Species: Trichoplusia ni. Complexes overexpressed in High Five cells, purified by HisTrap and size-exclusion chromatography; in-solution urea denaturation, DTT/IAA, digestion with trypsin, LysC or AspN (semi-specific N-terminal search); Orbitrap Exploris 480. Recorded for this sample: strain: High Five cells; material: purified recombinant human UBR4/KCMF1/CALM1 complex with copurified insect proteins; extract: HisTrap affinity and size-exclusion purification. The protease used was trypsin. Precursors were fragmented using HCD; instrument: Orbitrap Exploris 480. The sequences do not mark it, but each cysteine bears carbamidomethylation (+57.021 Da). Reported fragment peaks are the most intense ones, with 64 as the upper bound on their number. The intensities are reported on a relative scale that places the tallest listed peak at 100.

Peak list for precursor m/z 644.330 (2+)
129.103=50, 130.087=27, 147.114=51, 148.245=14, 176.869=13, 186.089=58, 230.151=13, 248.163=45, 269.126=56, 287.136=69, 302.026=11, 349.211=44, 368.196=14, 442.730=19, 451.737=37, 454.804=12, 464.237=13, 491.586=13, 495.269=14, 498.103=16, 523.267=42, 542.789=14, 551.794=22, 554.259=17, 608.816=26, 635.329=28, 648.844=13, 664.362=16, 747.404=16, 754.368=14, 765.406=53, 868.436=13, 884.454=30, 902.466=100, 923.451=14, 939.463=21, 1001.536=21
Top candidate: ANTVHTTVDTTK
Certainty: 99%
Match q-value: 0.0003; From protein: Perilipin-4-like isoform X1 (LOC113502218, A0A7E5WFK9); Residues: 298-309; Organism: Trichoplusia ni
Assignments:
129.103	y1-H2O
130.087	y1-NH3
147.114	y1
186.089	b2
230.151	y2-H2O
248.163	y2
269.126	b3-H2O
287.136	b3
349.211	y3
368.196	b4-H2O
442.730	y8-H2O 2+
451.737	y8 2+
464.237	y4
495.269	a5
523.267	b5
542.789	y10-H2O 2+
551.794	y10 2+
608.816	y11 2+
635.329	prec-H2O 2+
664.362	y6
765.406	y7
884.454	y8-H2O
902.466	y8
939.463	b9
1001.536	y9